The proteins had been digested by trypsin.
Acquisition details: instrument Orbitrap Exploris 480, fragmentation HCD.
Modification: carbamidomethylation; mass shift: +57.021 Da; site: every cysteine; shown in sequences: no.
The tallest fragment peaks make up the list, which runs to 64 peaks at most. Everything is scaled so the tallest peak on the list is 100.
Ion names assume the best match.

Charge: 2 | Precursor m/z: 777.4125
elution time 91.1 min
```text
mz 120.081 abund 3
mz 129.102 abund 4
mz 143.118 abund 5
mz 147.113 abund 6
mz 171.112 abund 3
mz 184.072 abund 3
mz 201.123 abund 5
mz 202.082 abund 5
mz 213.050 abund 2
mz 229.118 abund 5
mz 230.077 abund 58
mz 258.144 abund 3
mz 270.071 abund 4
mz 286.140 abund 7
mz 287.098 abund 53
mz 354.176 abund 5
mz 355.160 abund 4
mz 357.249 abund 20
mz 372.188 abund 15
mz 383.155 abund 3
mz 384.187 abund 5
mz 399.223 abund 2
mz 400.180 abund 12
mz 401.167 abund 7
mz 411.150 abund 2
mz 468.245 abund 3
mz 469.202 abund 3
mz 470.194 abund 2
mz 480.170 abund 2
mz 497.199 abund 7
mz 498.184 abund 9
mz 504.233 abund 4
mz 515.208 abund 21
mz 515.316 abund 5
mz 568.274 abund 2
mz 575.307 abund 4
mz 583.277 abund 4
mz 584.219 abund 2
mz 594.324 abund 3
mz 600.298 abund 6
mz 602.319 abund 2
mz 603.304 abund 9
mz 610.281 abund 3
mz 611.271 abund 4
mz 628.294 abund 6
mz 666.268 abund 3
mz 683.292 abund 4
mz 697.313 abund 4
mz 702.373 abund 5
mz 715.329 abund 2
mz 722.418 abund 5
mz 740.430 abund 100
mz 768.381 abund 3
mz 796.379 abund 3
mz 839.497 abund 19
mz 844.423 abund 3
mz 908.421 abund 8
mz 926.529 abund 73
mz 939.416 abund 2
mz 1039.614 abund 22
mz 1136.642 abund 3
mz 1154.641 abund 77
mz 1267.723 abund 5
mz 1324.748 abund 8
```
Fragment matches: {"y1-H2O": 129.102, "int. GI-CO": 143.118, "y1": 147.113, "int. GI": 171.112, "int. IS": 201.123, "a2": 202.082, "b2-NH3": 213.050, "int. ID": 229.118, "b2": 230.077, "b3-NH3": 270.071, "int. DGI": 286.140, "b3": 287.098, "y3": 357.249, "a4": 372.188, "b4-NH3": 383.155, "int. PQGT": 384.187, "int. GIDI": 399.223, "b4": 400.180, "int. DGID": 401.167, "b5-H2O": 497.199, "b5-NH3": 498.184, "b5": 515.208, "y5": 515.316, "int. PQGTPI": 594.324, "a6": 600.298, "b6-H2O": 610.281, "b6-NH3": 611.271, "b6": 628.294, "b7-H2O": 697.313, "b7": 715.329, "y7-H2O": 722.418, "y7": 740.430, "b8-H2O": 796.379, "y8": 839.497, "y9": 926.529, "y10": 1039.614, "y11": 1154.641, "y12": 1267.723, "y13": 1324.748}
Interpretation: NDGIDISVPQGTPIK - 99%
Calculated monoisotopic mass: 1552.8097 Da
Precursor mass error: +0.5 ppm
Cleavages seen: 10 of 14